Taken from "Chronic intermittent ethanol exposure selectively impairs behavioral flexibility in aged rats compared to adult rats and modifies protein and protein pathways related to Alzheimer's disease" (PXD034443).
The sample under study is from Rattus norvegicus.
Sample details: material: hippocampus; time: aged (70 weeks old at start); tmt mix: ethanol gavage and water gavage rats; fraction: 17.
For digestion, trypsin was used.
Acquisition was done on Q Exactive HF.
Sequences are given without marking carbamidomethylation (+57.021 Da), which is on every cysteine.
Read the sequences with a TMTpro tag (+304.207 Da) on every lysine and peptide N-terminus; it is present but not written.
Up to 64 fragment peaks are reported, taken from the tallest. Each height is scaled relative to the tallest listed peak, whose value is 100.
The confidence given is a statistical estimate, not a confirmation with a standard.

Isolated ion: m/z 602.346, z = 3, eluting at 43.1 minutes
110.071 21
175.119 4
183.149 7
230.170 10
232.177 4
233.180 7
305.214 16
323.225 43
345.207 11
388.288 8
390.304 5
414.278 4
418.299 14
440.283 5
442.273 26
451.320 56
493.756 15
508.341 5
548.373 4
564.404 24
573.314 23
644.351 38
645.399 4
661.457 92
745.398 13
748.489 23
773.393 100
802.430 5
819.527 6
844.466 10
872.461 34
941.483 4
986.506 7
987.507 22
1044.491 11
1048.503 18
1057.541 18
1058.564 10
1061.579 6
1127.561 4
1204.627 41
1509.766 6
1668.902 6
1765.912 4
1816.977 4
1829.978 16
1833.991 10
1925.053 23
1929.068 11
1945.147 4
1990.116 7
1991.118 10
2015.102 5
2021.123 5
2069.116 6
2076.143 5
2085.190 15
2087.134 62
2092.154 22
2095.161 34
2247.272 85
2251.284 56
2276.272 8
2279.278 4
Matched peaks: 451.320 is y1 +K, 564.404 is y2 +L, 661.457 is y3 +P, 748.489 is y4 +S, 819.527 is y5 +A, 442.273 is b1 +H, 573.314 is b2 +M, 644.351 is b3 +A, 773.393 is b4 +E, 872.461 is b5 +V, 986.506 is b6 +N, 493.756 is b6(2+), 1057.541 is b7 +A, 414.278 is a1, 745.398 is a4, 844.466 is a5, 110.071 is imm H, 305.214 is tag ion
Plausible peptides:
1. HMAEVNASPLK (confident)
Chemical formula: C67[13C]14H135N17[15N]4O22S
Calculated monoisotopic mass: 1804.0162 Da
Intensity explained: 44%
Backbone bonds with an ion: 10 of 10
Protein: Mitofusin-2 (Mfn2, Q8R500)
Residues: 20-30
Taxon: Rattus norvegicus